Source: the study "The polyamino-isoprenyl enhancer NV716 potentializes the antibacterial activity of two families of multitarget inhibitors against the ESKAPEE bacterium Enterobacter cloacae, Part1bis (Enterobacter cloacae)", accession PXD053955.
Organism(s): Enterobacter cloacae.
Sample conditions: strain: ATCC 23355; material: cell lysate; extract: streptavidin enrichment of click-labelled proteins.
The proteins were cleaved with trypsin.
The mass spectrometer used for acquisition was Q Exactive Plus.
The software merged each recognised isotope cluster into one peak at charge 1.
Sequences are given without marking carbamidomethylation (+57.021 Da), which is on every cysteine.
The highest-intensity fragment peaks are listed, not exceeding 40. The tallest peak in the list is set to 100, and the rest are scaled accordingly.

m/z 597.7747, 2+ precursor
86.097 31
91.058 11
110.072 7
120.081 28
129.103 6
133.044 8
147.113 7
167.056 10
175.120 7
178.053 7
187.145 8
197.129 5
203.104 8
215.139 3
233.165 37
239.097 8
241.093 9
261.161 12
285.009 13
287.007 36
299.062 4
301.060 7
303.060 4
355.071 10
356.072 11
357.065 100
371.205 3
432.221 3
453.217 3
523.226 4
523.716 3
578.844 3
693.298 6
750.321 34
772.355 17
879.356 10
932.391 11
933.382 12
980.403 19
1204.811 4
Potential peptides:
  LTTEGTCQER - very high
Elemental formula: C46H79N15O20S | Error: +0.2 ppm | Share of listed intensity explained: 25% | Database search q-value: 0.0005
Assignments: 175.120 y(1); 432.221 y(3); 693.298 y(5); 750.321 y(6); 879.356 y(7); 980.403 y(8); 215.139 b(2); 197.129 b(2)-H2O; 187.145 a(2); 86.097 imm. L/I; 133.044 imm. C(cam)